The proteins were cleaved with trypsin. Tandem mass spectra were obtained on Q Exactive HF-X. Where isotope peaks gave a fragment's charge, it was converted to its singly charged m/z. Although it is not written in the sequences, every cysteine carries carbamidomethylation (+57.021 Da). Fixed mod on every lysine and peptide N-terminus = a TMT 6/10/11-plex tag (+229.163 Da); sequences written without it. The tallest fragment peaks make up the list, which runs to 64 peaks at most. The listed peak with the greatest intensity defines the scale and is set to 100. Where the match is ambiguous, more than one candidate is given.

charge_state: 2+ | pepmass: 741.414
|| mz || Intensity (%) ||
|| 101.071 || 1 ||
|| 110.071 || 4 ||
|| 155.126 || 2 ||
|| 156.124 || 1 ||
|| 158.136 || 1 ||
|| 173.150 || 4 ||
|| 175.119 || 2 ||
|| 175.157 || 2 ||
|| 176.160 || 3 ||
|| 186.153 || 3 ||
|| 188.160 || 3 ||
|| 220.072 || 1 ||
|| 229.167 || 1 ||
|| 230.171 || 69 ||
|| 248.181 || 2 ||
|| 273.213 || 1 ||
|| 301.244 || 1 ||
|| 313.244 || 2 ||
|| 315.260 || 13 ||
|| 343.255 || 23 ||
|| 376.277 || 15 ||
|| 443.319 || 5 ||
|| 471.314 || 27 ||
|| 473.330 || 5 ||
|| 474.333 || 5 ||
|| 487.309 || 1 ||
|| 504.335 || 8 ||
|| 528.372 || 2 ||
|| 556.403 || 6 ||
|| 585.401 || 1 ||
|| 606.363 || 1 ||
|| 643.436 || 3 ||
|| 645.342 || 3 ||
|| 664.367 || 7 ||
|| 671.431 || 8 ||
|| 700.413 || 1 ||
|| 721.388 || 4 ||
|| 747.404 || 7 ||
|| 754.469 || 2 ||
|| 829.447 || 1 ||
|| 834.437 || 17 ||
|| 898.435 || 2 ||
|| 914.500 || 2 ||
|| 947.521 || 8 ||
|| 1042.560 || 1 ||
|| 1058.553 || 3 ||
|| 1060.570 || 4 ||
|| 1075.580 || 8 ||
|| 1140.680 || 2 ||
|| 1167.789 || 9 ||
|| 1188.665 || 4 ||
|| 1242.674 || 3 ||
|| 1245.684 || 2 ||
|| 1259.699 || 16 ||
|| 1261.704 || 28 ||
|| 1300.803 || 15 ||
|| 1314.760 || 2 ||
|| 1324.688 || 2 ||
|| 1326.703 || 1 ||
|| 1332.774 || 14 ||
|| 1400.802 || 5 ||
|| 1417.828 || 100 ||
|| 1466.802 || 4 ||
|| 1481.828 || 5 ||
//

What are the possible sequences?
- LQISM[Oxidation]CQK: 99%

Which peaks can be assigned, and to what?
376.277  y1
504.335  y2
664.367  y3
898.435  y5
343.255  b1
471.314  b2
671.431  b4
487.309  y2-NH3
747.404  y4-CH4SO
834.437  y5-CH4SO
947.521  y6-CH4SO
1075.580  y7-CH4SO
754.469  b5-CH4SO
914.500  b6-CH4SO
1042.560  b7-CH4SO
315.260  a1
443.319  a2
556.403  a3
643.436  a4
1481.828  parent
101.071  Q immonium
230.171  intact tag

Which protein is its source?
Peptidyl-prolyl cis-trans isomerase FKBP5 (FKBP5, Q13451), residues 389 to 396.

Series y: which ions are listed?
y1, y2, y3 and y5.